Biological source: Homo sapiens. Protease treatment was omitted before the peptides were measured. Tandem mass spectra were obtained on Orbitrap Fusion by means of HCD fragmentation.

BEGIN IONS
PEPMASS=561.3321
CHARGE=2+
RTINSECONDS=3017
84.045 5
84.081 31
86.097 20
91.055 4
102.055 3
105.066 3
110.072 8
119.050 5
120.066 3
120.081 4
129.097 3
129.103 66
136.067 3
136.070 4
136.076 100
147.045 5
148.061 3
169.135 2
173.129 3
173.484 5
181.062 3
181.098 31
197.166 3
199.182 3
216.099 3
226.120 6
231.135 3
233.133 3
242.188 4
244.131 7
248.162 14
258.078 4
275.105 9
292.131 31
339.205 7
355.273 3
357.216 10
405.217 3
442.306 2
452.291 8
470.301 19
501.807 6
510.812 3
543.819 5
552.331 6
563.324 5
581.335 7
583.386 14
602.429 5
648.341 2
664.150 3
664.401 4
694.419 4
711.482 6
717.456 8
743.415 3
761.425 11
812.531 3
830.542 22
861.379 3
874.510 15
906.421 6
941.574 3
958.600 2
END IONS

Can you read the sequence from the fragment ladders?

Given a precursor m/z of 561.3321 and a charge of 2+, the neutral mass equals 1120.650 Da.

y-ion ladder, read starting at the C-terminus, from H2O plus a proton (19.018):
y1 120.066: +101.048 = T
y2 248.162: +128.096 = K
y(n) 602.429: +354.267 = a gap that this step does not resolve
y(n) 717.456: +115.027 = D
y(n) 830.542: +113.086 = L/I
y(n) 958.600: +128.058 = Q
From the last y ion to the whole peptide (MH+): 163.06 = Y

b ladder (N-terminus first), start = proton (1.007):
b2 292.131: +291.124 = maybe Q + Y; order not shown
b3 405.217: +113.086 = L/I
b5 648.341: +243.124 = maybe D + K, or R + S; order not shown
b6 761.425: +113.084 = L/I
b7 874.510: +113.085 = L/I
(MH+ - H2O) less the final b ion: 229.14 = maybe K + T; order not shown

Given the precursor mass, the b ion at 648.341 and the y ion at 602.429 break bonds that are 128.11 apart: K

The peptide assignment is YQIDKLIKT, for which the calculated mass is 1120.649 Da. These steps cannot tell L from I.

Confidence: high, 99%
Marked peaks: 136.076 = imm Y, 84.081 = imm K-NH3, 292.131 = b2+, 830.542 = y7+, 86.097 = imm L/I, 470.301 = internal IDKL, 874.510 = b7+, 248.162 = y2+, 761.425 = b6+, 357.216 = internal IDK, 275.105 = b2-NH3+, 717.456 = y6+, 244.131 = internal DK, 552.331 = precursor-H2O++, 501.807 = b8++, 84.045 = imm Q-NH3, 602.429 = y5+, 242.188 = internal KL, 743.415 = b6-H2O+, 120.066 = y1+, 941.574 = y8-NH3+, 355.273 = internal KLI, 102.055 = y1-H2O+, 812.531 = y7-H2O+, 231.135 = y2-NH3+, 405.217 = b3+, 648.341 = b5+, 958.600 = y8+